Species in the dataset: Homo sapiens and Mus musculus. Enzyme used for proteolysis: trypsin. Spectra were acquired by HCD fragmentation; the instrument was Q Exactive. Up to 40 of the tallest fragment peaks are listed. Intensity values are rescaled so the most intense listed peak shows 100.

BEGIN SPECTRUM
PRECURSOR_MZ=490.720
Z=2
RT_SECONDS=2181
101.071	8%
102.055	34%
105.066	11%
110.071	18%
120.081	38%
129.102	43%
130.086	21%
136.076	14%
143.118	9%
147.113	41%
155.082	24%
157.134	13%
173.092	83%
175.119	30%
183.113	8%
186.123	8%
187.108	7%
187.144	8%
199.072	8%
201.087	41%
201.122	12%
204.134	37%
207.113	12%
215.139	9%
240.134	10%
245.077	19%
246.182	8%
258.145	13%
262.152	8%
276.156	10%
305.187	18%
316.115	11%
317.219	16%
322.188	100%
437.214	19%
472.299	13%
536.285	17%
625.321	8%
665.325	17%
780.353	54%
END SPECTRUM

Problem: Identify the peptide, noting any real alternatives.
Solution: AEDEVDFR (0.99)

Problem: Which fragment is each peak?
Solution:
- y1, 175.119
- y2, 322.188
- y3, 437.214
- y4, 536.285
- y5, 665.325
- y6, 780.353
- b2, 201.087
- b3, 316.115
- a2, 173.092
- int(ED), 245.077
- imm E, 102.055
- imm F, 120.081